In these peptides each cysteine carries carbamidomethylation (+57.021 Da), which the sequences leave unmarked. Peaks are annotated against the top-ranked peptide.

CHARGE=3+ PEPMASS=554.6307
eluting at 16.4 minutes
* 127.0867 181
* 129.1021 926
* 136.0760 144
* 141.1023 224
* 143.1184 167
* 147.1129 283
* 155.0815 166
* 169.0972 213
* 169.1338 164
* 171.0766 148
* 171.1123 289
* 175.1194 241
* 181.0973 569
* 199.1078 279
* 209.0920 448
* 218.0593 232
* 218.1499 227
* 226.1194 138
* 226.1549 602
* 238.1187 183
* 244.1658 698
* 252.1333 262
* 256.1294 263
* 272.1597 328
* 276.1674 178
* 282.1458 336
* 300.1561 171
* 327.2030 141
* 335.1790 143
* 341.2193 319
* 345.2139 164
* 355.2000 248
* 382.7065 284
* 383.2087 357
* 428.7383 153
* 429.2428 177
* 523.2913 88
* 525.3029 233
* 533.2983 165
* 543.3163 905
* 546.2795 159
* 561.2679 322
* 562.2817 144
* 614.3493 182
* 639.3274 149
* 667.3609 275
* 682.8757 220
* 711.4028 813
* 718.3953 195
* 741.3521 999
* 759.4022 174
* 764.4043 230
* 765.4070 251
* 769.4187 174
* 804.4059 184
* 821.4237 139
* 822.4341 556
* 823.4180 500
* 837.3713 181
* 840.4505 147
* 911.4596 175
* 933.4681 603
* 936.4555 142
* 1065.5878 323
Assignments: 147.1129 = y1 +K; 244.1658 = y2 +P; 345.2139 = y3 +T; 543.3163 = y5 +PT; 272.1597 = y5^2+; 614.3493 = y6 +A; 711.4028 = y7 +P; 840.4505 = y8 +E; 1065.5878 = y10 +PK; 533.2983 = y10^2+; 682.8757 = y13^2+ +PTT; 718.3953 = y14^2+ +A; 822.4341 = b8; 129.1021 = y1-H2O; 226.1549 = y2-H2O; 327.2030 = y3-H2O; 429.2428 = y4-NH3; 525.3029 = y5-H2O; 823.4180 = y8-NH3; 209.0920 = b2-H2O; 933.4681 = b9-H2O; 199.1078 = a2; 282.1458 = PTT-H2O internal; 300.1561 = PTT internal; 355.2000 = PKE internal; 523.2913 = PKEPA internal
Best candidate: EPAPTTPKEPAPTTPK (prob. 0.99)
Mods: none | Chemical formula: C74H120N18O25 | Intensity explained: 52% | Observed mass: 1660.870 Da

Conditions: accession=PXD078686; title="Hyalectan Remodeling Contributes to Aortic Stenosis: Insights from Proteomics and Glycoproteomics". Source species: Homo sapiens. The sample: material: aortic valve leaflet; extract: 4 M guanidine hydrochloride extract (core matrisome), deglycosylated. Enzymatic digestion was performed using trypsin. Spectra were acquired by HCD fragmentation; the instrument was Q Exactive HF.